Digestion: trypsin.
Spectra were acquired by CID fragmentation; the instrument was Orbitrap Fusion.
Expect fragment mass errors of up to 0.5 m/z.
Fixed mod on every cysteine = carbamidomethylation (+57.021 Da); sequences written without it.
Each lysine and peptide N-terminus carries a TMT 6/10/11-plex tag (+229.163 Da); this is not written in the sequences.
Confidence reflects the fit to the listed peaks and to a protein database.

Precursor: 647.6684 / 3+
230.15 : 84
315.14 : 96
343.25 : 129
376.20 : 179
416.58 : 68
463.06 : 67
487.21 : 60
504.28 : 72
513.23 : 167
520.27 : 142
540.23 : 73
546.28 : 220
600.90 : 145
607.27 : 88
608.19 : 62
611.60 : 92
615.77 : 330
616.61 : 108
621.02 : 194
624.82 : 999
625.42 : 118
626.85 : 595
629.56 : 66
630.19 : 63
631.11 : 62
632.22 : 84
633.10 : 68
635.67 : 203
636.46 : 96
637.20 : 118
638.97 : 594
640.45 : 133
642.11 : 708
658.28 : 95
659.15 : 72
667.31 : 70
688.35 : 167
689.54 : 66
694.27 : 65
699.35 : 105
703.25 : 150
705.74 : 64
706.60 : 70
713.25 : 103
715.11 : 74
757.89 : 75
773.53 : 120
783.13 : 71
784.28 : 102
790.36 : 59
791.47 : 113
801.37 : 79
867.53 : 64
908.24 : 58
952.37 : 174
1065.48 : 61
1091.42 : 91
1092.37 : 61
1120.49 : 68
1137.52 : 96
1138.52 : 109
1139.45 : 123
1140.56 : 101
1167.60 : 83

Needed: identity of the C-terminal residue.
Lysine (K).

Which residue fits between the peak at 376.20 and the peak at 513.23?
Spacing 137.03 -> histidine (H), residue mass 137.06.

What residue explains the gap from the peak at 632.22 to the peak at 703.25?
The spacing of 71.03 matches alanine (A), whose residue mass is 71.04.

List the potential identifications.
{"LCEACPMHSLHK": "99%"}

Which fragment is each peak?
  376.20 y1+
  513.23 y2+
  713.25 y4+
  343.25 b1+
  632.22 b3+
  703.25 b4+
  1091.42 b7+
  546.28 b7++
  658.28 b9++
  715.11 b10++
  705.74 b10-H2O++
  315.14 a1+
  1092.37 b7+ iso1